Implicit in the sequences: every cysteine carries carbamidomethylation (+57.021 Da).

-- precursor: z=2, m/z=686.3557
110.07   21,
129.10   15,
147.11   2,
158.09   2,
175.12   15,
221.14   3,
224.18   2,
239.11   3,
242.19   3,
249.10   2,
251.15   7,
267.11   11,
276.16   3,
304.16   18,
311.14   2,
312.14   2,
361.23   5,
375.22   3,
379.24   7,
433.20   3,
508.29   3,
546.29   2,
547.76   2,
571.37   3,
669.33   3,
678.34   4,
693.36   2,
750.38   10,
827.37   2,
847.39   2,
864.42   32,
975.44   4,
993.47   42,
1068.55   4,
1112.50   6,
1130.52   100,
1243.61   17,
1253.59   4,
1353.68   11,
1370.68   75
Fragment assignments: 175.12: y1 +R, 304.16: y2 +E, 433.20: y3 +E, 546.29: y4 +I, 693.36: y5 +F, 750.38: y6 +G, 864.42: y7 +N, 993.47: y8 +E, 1130.52: y9 +H, 1243.61: y10 +L, 242.19: b2 +KL, 379.24: b3 +H, 508.29: b4 +E, 1068.55: b9, 158.09: y1-17, 847.39: y7-17, 1112.50: y9-18, 224.18: b2-18, 361.23: b3-18, 239.11: internal HE-28, 249.10: internal HE-18, 251.15: internal LH, 267.11: internal HE, 110.07: imm(H)
Call: KLHENGFIEER (prob. 0.99)
Mods: none
Theoretical neutral mass: 1370.6943 Da
Precursor mass error: +1.9 ppm
Share of listed intensity explained: 70%
Bond coverage: 10 of 10
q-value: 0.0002
Source protein: Methionine--tRNA ligase (metG, A0ABY3Z3T8)
Position in protein: 110-120
Protein's organism: Streptomyces rimosus
Order taken from the database: none

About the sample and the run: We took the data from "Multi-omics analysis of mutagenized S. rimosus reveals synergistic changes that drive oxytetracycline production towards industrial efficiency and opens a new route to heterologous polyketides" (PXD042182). Taxon: Streptomyces rimosus subsp. rimosus. Experimental condition: material: cells. The digest was prepared with trypsin. Data were collected on Q Exactive HF. Charge deconvolution was applied to those fragments whose charge was readable.